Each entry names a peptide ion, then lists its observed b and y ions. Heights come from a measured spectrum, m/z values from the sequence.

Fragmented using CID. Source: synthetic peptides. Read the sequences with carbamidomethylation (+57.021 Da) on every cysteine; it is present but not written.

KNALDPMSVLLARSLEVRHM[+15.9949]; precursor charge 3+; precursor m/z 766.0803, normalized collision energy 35
{214.137, 2} [b4 2+]
{230.110, 12} [y3 2+]
{243.145, 97} [b2]
{303.112, 53} [y2]
{314.182, 102} [b3]
{320.177, 21} [b6 2+]
{344.166, 48} [y5 2+]
{427.266, 192} [b4]
{429.213, 97} [b8 2+]
{444.224, 44} [y7 2+]
{459.213, 64} [y3]
{478.747, 40} [b9 2+]
{522.274, 73} [y8 2+]
{535.289, 52} [b10 2+]
{542.293, 1100} [b5]
{557.793, 79} [y9 2+]
{558.282, 742} [y4]
{591.831, 85} [b11 2+]
{614.335, 93} [y10 2+]
{627.350, 256} [b12 2+]
{639.346, 97} [b6]
{670.877, 166} [y11 2+]
{687.324, 117} [y5]
{705.400, 493} [b13 2+]
{720.411, 250} [y12 2+]
{763.927, 2} [y13 2+]
{770.387, 20} [b7]
{800.408, 69} [y6]
{805.458, 83} [b15 2+]
{829.447, 142} [y14 2+]
{857.419, 59} [b8]
{869.980, 1102} [b16 2+]
{877.974, 10000} [y15 2+]
{887.440, 233} [y7]
{919.514, 53} [b17 2+]
{935.487, 2786} [y16 2+]
{956.487, 73} [b9]
{992.029, 1857} [y17 2+]
{997.564, 123} [b18 2+]
{1027.548, 3013} [y18 2+]
{1043.542, 78} [y8]
{1066.094, 553} [b19 2+]
{1069.571, 89} [b10]
{1084.569, 6709} [y19 2+]
{1114.579, 30} [y9]
{1182.655, 24} [b11]
{1227.663, 21} [y10]
{1253.692, 87} [b12]
{1340.747, 3} [y11]
{1496.825, 45} [b14]
{1526.847, 12} [y13]

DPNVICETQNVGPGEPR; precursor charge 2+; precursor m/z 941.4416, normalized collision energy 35
{272.172, 900} [y2]
{327.130, 267} [b3]
{401.214, 274} [y3]
{413.214, 8} [y8 2+]
{426.198, 1179} [b4]
{458.236, 129} [y4]
{477.244, 15} [y9 2+]
{539.282, 1122} [b5]
{555.289, 3833} [y5]
{592.289, 4} [y11 2+]
{612.310, 10000} [y6]
{672.304, 60} [y12 2+]
{699.313, 548} [b6]
{711.378, 1616} [y7]
{728.846, 76} [y13 2+]
{778.380, 133} [y14 2+]
{825.421, 1696} [y8]
{828.356, 851} [b7]
{835.402, 230} [y15 2+]
{883.928, 674} [y16 2+]
{929.403, 343} [b8]
{953.480, 756} [y9]
{1054.528, 1165} [y10]
{1057.462, 918} [b9]
{1171.505, 811} [b10]
{1183.570, 886} [y11]
{1270.573, 5156} [b11]
{1327.595, 2134} [b12]
{1343.601, 2644} [y12]
{1424.647, 56} [b13]
{1456.685, 1735} [y13]
{1481.669, 201} [b14]
{1555.753, 166} [y14]
{1610.712, 1311} [b15]
{1669.796, 26} [y15]
{1707.764, 34} [b16]

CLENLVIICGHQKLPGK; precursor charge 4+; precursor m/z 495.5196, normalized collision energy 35
{147.113, 70} [y1]
{204.134, 39} [y2]
{269.833, 54} [y7 3+]
{271.687, 23} [y5 2+]
{274.122, 382} [b2]
{301.187, 413} [y3]
{335.716, 117} [y6 2+]
{342.183, 132} [y9 3+]
{379.878, 699} [y10 3+]
{403.165, 205} [b3]
{404.245, 173} [y7 2+]
{414.271, 124} [y4]
{417.573, 2800} [y11 3+]
{432.756, 458} [y8 2+]
{450.596, 1378} [y12 3+]
{488.290, 372} [y13 3+]
{512.771, 1833} [y9 2+]
{517.208, 817} [b4]
{522.602, 61} [b13 3+]
{526.305, 164} [y14 3+]
{542.366, 133} [y5]
{560.297, 318} [b14 3+]
{569.313, 5337} [y10 2+]
{569.319, 5337} [y15 3+]
{607.013, 209} [y16 3+]
{625.856, 10000} [y11 2+]
{630.292, 5288} [b5]
{655.323, 124} [b11 2+]
{670.425, 640} [y6]
{675.390, 1270} [y12 2+]
{719.352, 172} [b12 2+]
{729.360, 1414} [b6]
{783.400, 47} [b13 2+]
{807.484, 43} [y7]
{842.444, 206} [b7]
{853.475, 11} [y15 2+]
{864.505, 7} [y8]
{888.468, 17} [b15 2+]
{955.528, 24} [b8]
{1024.536, 7} [y9]
{1172.580, 6} [b10]

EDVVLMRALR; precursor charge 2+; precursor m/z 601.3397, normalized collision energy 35
{175.119, 123} [y1]
{245.077, 189} [b2]
{288.203, 55} [y2]
{323.694, 28} [y5 2+]
{344.145, 170} [b3]
{359.240, 189} [y3]
{380.237, 108} [y6 2+]
{422.223, 14} [b7 2+]
{429.771, 189} [y7 2+]
{443.214, 77} [b4]
{479.305, 10000} [y8 2+]
{514.284, 6} [b9 2+]
{515.341, 84} [y4]
{536.818, 1072} [y9 2+]
{556.298, 236} [b5]
{646.382, 95} [y5]
{687.338, 31} [b6]
{759.466, 131} [y6]
{843.439, 119} [b7]
{858.534, 58} [y7]
{914.476, 98} [b8]
{957.603, 23} [y8]
{1027.560, 635} [b9]
{1072.630, 12} [y9]

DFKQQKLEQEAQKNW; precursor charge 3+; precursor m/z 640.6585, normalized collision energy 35
{196.102, 43} [b3 2+]
{205.097, 608} [y1]
{224.121, 41} [y3 2+]
{260.132, 133} [b4 2+]
{263.103, 282} [b2]
{288.150, 48} [y4 2+]
{319.140, 1462} [y2]
{324.161, 101} [b5 2+]
{388.190, 231} [y6 2+]
{388.208, 231} [b6 2+]
{391.198, 370} [b3]
{444.751, 800} [b7 2+]
{447.235, 1131} [y3]
{516.741, 498} [y8 2+]
{519.256, 1204} [b4]
{575.294, 1260} [y4]
{637.822, 19} [b10 2+]
{646.331, 1489} [y5]
{647.315, 1236} [b5]
{673.341, 1501} [b11 2+]
{701.360, 768} [y11 2+]
{737.370, 3809} [b12 2+]
{765.389, 3616} [y12 2+]
{775.373, 2245} [y6]
{775.410, 2245} [b6]
{801.418, 10000} [b13 2+]
{829.436, 1837} [y13 2+]
{858.439, 7104} [b14 2+]
{888.494, 725} [b7]
{903.432, 1070} [y7]
{1017.536, 669} [b8]
{1032.474, 597} [y8]
{1145.559, 445} [y9]
{1145.595, 445} [b9]
{1273.654, 41} [y10]
{1274.638, 191} [b10]
{1345.675, 270} [b11]
{1401.712, 3} [y11]
{1473.733, 95} [b12]
{1601.828, 3} [b13]

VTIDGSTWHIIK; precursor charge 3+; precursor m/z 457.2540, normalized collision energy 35
{147.113, 35} [y1]
{187.144, 25} [y3 2+]
{201.123, 984} [b2]
{260.197, 73} [y2]
{314.207, 23} [b3]
{348.713, 58} [y5 2+]
{373.281, 57} [y3]
{399.237, 71} [y6 2+]
{429.234, 323} [b4]
{442.753, 364} [y7 2+]
{471.264, 636} [y8 2+]
{486.256, 11} [b5]
{499.241, 21} [b9 2+]
{510.340, 77} [y4]
{528.777, 1478} [y9 2+]
{555.783, 63} [b10 2+]
{573.288, 31} [b6]
{585.319, 10000} [y10 2+]
{612.325, 54} [b11 2+]
{635.843, 3086} [y11 2+]
{674.336, 8} [b7]
{696.419, 93} [y5]
{797.467, 56} [y6]
{884.499, 5} [y7]
{941.520, 21} [y8]
{1056.547, 38} [y9]
{1110.558, 13} [b10]

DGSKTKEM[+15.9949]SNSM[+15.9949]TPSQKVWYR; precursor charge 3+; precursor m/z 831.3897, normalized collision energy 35
{260.088, 83} [b3]
{262.634, 22} [y3 2+]
{309.166, 167} [b6 2+]
{312.169, 66} [y4 2+]
{338.182, 906} [y2]
{376.216, 24} [y5 2+]
{388.183, 577} [b4]
{440.245, 292} [y6 2+]
{447.205, 172} [b8 2+]
{483.761, 125} [y7 2+]
{489.230, 1273} [b5]
{524.262, 4741} [y3]
{532.288, 4673} [y8 2+]
{582.812, 2134} [y9 2+]
{591.259, 155} [b11 2+]
{617.325, 867} [b6]
{623.330, 3027} [y4]
{656.329, 966} [y10 2+]
{664.776, 320} [b12 2+]
{699.845, 1880} [y11 2+]
{715.300, 1163} [b13 2+]
{746.368, 1052} [b7]
{751.425, 2793} [y5]
{756.867, 1046} [y12 2+]
{763.827, 441} [b14 2+]
{800.383, 2830} [y13 2+]
{807.343, 582} [b15 2+]
{871.372, 244} [b16 2+]
{873.901, 2465} [y14 2+]
{879.484, 948} [y6]
{893.403, 654} [b8]
{935.419, 1134} [b17 2+]
{938.422, 3660} [y15 2+]
{966.516, 1132} [y7]
{980.435, 815} [b9]
{984.954, 1934} [b18 2+]
{1002.469, 2764} [y16 2+]
{1052.993, 6064} [y17 2+]
{1063.568, 10000} [y8]
{1077.993, 1136} [b19 2+]
{1094.478, 791} [b10]
{1117.041, 374} [y18 2+]
{1159.525, 1227} [b20 2+]
{1160.557, 955} [y19 2+]
{1164.616, 1943} [y9]
{1181.510, 300} [b11]
{1311.651, 176} [y10]
{1328.546, 216} [b12]
{1398.683, 326} [y11]
{1429.593, 406} [b13]
{1512.726, 50} [y12]
{1526.646, 57} [b14]

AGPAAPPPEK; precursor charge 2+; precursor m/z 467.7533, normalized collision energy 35
{147.113, 27} [y1]
{226.119, 283} [b3]
{276.155, 17} [y2]
{284.160, 1} [y5 2+]
{297.156, 900} [b4]
{355.198, 16} [y7 2+]
{368.193, 7861} [b5]
{373.208, 193} [y3]
{403.724, 7651} [y8 2+]
{432.235, 335} [y9 2+]
{470.261, 1} [y4]
{562.298, 131} [b7]
{567.314, 10000} [y5]
{638.351, 1582} [y6]
{659.351, 9} [b8]
{709.388, 257} [y7]
{788.394, 147} [b9]
{806.441, 60} [y8]
{863.462, 6} [y9]

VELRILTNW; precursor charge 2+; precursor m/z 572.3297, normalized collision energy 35
{205.097, 1989} [y1]
{229.118, 995} [b2]
{306.197, 49} [b5 2+]
{319.140, 2263} [y2]
{342.202, 276} [b3]
{362.739, 42} [b6 2+]
{413.263, 233} [b7 2+]
{420.188, 5566} [y3]
{458.274, 167} [y7 2+]
{470.285, 1638} [b8 2+]
{498.303, 1011} [b4]
{522.795, 217} [y8 2+]
{533.272, 1072} [y4]
{611.388, 1421} [b5]
{646.356, 655} [y5]
{724.472, 10000} [b6]
{802.457, 499} [y6]
{825.519, 4861} [b7]
{915.541, 1864} [y7]
{939.562, 5327} [b8]
{1044.584, 54} [y8]

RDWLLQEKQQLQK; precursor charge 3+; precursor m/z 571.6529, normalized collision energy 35
{272.135, 1943} [b2]
{275.171, 689} [y2]
{286.153, 76} [b4 2+]
{322.690, 266} [y5 2+]
{342.695, 444} [b5 2+]
{386.737, 1525} [y6 2+]
{388.255, 1064} [y3]
{451.259, 606} [y7 2+]
{458.215, 2456} [b3]
{471.246, 361} [b7 2+]
{515.288, 708} [y8 2+]
{516.314, 1508} [y4]
{535.293, 236} [b8 2+]
{571.299, 112} [b4]
{571.830, 112} [y9 2+]
{599.322, 1416} [b9 2+]
{628.372, 762} [y10 2+]
{644.373, 3826} [y5]
{663.352, 3423} [b10 2+]
{684.383, 10000} [b5]
{719.894, 3035} [b11 2+]
{721.412, 2539} [y11 2+]
{772.468, 2668} [y6]
{778.925, 373} [y12 2+]
{783.923, 2181} [b12 2+]
{812.441, 5532} [b6]
{901.510, 3179} [y7]
{941.484, 5806} [b7]
{1029.569, 1001} [y8]
{1069.579, 1089} [b8]
{1142.653, 157} [y9]
{1197.637, 111} [b9]
{1255.737, 20} [y10]
{1325.696, 45} [b10]
{1438.780, 37} [b11]
{1441.816, 8} [y11]

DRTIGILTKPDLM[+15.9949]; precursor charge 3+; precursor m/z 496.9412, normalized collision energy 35
{166.053, 1426} [y1]
{187.095, 386} [b3 2+]
{272.135, 254} [b2]
{272.148, 254} [b5 2+]
{279.137, 1820} [y2]
{310.160, 79} [y5 2+]
{328.690, 1355} [b6 2+]
{360.683, 2156} [y6 2+]
{373.183, 103} [b3]
{385.232, 6387} [b7 2+]
{394.164, 309} [y3]
{417.225, 4700} [y7 2+]
{435.756, 2482} [b8 2+]
{486.267, 1077} [b4]
{491.217, 3955} [y4]
{502.278, 70} [y9 2+]
{543.289, 2365} [b5]
{548.330, 1132} [b10 2+]
{558.820, 190} [y10 2+]
{605.843, 3035} [b11 2+]
{609.344, 210} [y11 2+]
{619.312, 3242} [y5]
{656.373, 10000} [b6]
{662.385, 5918} [b12 2+]
{687.395, 302} [y12 2+]
{720.360, 8159} [y6]
{769.457, 2197} [b7]
{833.444, 1544} [y7]
{870.504, 902} [b8]
{998.599, 6} [b9]
{1003.549, 28} [y9]
{1116.633, 10} [y10]
{1210.679, 7} [b11]

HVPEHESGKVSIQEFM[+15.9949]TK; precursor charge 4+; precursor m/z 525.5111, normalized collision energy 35
{198.102, 297} [y3 2+]
{232.119, 89} [b4 2+]
{237.135, 5703} [b2]
{248.160, 616} [y2]
{271.636, 280} [y4 2+]
{272.793, 165} [b7 3+]
{291.800, 359} [b8 3+]
{300.648, 5781} [b5 2+]
{334.187, 23} [b3]
{334.498, 23} [b9 3+]
{336.157, 169} [y5 2+]
{365.169, 5039} [b6 2+]
{367.521, 284} [b10 3+]
{395.196, 1185} [y3]
{396.532, 657} [b11 3+]
{400.186, 865} [y6 2+]
{408.685, 1012} [b7 2+]
{428.560, 1293} [y11 3+]
{437.196, 774} [b8 2+]
{456.728, 705} [y7 2+]
{463.230, 2939} [b4]
{476.913, 3005} [b13 3+]
{500.244, 994} [y8 2+]
{500.585, 994} [y13 3+]
{501.244, 1569} [b9 2+]
{542.264, 2661} [y4]
{546.271, 2642} [y14 3+]
{549.779, 238} [y9 2+]
{550.778, 811} [b10 2+]
{589.286, 795} [y15 3+]
{600.289, 2576} [b5]
{613.826, 652} [y10 2+]
{621.637, 10000} [y16 3+]
{642.337, 1483} [y11 2+]
{650.836, 1439} [b12 2+]
{651.644, 1324} [b17 3+]
{654.659, 4463} [y17 3+]
{671.307, 4556} [y5]
{685.853, 8643} [y12 2+]
{714.865, 690} [b13 2+]
{729.331, 321} [b6]
{750.374, 5547} [y13 2+]
{779.386, 683} [b14 2+]
{799.365, 3079} [y6]
{816.363, 81} [b7]
{818.904, 798} [y14 2+]
{873.385, 435} [b8]
{912.450, 437} [y7]
{926.438, 40} [b16 2+]
{976.962, 38} [b17 2+]
{981.485, 30} [y17 2+]
{999.482, 927} [y8]
{1001.480, 304} [b9]
{1098.550, 388} [y9]
{1100.548, 125} [b10]
{1370.698, 36} [y12]

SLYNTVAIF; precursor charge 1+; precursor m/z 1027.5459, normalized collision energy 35
{350.207, 33} [y3]
{364.187, 94} [b3]
{449.276, 95} [y4]
{478.230, 213} [b4]
{550.324, 411} [y5]
{579.277, 387} [b5]
{664.366, 237} [y6]
{678.346, 2201} [b6]
{749.383, 2891} [b7]
{827.430, 2377} [y7]
{862.467, 10000} [b8]
{940.514, 62} [y8]

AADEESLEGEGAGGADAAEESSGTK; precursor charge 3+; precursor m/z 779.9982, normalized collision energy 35
{240.127, 444} [y5 2+]
{248.160, 225} [y2]
{258.108, 1415} [b3]
{369.169, 888} [y7 2+]
{387.151, 2871} [b4]
{392.214, 1267} [y4]
{404.688, 190} [y8 2+]
{440.206, 640} [y9 2+]
{479.246, 682} [y5]
{497.720, 414} [y10 2+]
{516.194, 6553} [b5]
{533.238, 100} [y11 2+]
{590.260, 2532} [y13 2+]
{603.226, 3237} [b6]
{608.289, 1315} [y6]
{625.778, 710} [y14 2+]
{654.289, 2402} [y15 2+]
{716.310, 7964} [b7]
{737.331, 2935} [y7]
{747.321, 7935} [y17 2+]
{808.368, 1055} [y8]
{811.842, 2429} [y18 2+]
{845.352, 10000} [b8]
{868.384, 2615} [y19 2+]
{879.405, 718} [y9]
{911.901, 2266} [y20 2+]
{976.422, 5146} [y21 2+]
{994.432, 2239} [y10]
{1040.943, 256} [y22 2+]
{1088.438, 1843} [b11]
{1122.491, 906} [y12]
{1159.475, 2625} [b12]
{1179.512, 712} [y13]
{1216.496, 1738} [b13]
{1250.550, 133} [y14]
{1273.518, 260} [b14]
{1307.571, 206} [y15]
{1344.555, 800} [b15]
{1459.582, 681} [b16]
{1601.656, 157} [b18]